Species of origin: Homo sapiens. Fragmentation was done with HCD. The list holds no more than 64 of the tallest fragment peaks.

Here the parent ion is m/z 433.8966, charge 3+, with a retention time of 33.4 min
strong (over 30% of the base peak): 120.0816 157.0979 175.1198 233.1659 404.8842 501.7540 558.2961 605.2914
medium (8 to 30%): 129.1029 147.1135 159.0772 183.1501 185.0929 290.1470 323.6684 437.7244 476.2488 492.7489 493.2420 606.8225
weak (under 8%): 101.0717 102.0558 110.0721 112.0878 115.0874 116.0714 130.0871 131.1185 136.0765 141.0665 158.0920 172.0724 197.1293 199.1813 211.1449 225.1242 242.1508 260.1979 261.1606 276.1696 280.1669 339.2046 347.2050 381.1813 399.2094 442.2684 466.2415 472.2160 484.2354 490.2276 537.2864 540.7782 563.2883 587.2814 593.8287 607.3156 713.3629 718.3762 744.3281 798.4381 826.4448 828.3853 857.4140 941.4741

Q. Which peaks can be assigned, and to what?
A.
imm. Q 101.07
imm. E 102.06
imm. R-NH3 112.09
a_2+ 157.10
y_1-NH3+ 158.09
y_1+ 175.12
int. PL-CO 183.15
b_2+ 185.09
int. PL 211.14
int. LQ 242.15
b_3-H2O+ 280.17
y_2+ 290.15
y_5++ 323.67
int. PLQ 339.20
y_6++ 381.18
y_10+++ 404.88
y_7++ 437.72
y_4-H2O+ 472.22
y_4+ 490.23
y_8-H2O++ 492.75
y_8-NH3++ 493.24
y_8++ 501.75
y_9++ 558.30
b_10++ 563.29
y_10++ 606.82
y_6-NH3+ 744.33
y_7-NH3+ 857.41

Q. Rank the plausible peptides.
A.
* SPLQIDRAEDR, probability 0.99